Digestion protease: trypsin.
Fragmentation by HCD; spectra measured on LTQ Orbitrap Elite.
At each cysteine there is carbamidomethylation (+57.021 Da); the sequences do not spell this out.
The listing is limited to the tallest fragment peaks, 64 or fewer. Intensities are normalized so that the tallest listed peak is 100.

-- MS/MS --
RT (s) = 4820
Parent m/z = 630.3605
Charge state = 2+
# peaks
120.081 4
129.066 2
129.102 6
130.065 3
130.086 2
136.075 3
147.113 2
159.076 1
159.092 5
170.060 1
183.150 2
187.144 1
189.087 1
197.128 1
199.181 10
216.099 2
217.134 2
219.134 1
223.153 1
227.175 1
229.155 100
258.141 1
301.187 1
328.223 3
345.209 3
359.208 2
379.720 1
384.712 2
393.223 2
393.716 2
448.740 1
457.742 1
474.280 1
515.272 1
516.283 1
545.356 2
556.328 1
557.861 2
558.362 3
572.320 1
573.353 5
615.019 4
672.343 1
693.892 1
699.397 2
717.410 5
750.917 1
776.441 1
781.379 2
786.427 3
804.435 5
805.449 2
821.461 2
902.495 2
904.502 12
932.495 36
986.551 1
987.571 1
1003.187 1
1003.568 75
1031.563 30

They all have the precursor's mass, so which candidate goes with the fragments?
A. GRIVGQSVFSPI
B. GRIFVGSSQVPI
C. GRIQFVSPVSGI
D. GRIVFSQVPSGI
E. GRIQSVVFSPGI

Best fit: B
The matched b and y ions number 3 for A, 11 for B, 1 for C, 1 for D and 1 for E.

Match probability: 99%
Interpreted peaks: 229.155 is y(2), 328.223 is y(3), 786.427 is y(8), 474.280 is b(4), 573.353 is b(5), 717.410 is b(7), 359.208 is b(7)²⁺, 804.435 is b(8), 932.495 is b(9), 1031.563 is b(10), 516.283 is b(10)²⁺, 556.328 is b(5)-NH3, 699.397 is b(7)-H2O, 393.716 is b(8)-H2O²⁺, 457.742 is b(9)-H2O²⁺, 545.356 is a(5), 776.441 is a(8), 904.502 is a(9), 1003.568 is a(10), 197.128 is int. VP, 216.099 is int. SQ, 120.081 is immonium F